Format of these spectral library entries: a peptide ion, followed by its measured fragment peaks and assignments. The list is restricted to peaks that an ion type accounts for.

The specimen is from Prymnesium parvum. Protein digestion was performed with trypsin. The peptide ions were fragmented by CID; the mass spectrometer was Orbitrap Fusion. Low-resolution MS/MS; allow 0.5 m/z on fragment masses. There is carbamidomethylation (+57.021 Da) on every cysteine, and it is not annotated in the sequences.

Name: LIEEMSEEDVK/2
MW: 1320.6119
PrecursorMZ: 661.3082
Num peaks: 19
199.2 16 a2
227.1 17 b2
246.2 7 y2
356.2 12 b3
361.1 7 y3
485.3 10 b4
490.2 9 y4
548.2 9 y9^2+
588.3 6 a5
616.2 13 b5
619.3 15 y5
652.3 30 precursor-H2O^2+
706.3 41 y6
837.4 19 y7
961.4 8 b8
966.4 24 y8
1077.4 11 y9-H2O
1095.5 100 y9
1175.5 13 b10
Probability: 99%

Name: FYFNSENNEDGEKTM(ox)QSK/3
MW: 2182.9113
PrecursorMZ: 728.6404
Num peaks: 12
283.2 30 a2
311.3 20 b2
362.3 5 y3
458.2 6 b3
462.7 8 y8^2+
554.2 10 b4-H2O
572.2 6 b4
763.3 13 y13^2+
806.8 16 y14^2+
864.0 33 y15^2+
928.9 10 y16-NH3^2+ or y16-H2O^2+
937.4 100 y16^2+
Probability: 99%

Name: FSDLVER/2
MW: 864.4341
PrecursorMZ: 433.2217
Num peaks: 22
175.1 8 y1
207.1 45 a2
235.1 54 b2
304.2 25 y2
316.3 3 y5^2+
332.1 10 b3-H2O
350.2 28 b3
351.2 5 b3 M+1
403.2 47 y3
404.2 13 y3 M+1
424.2 36 precursor-H2O^2+
463.3 17 b4
464.2 4 b4 M+1
516.4 22 y4
517.4 7 y4 M+1
534.3 3 a5
562.3 10 b5
631.4 100 y5
632.3 33 y5 M+1
691.3 3 b6
718.4 26 y6
719.4 12 y6 M+1
Probability: 99%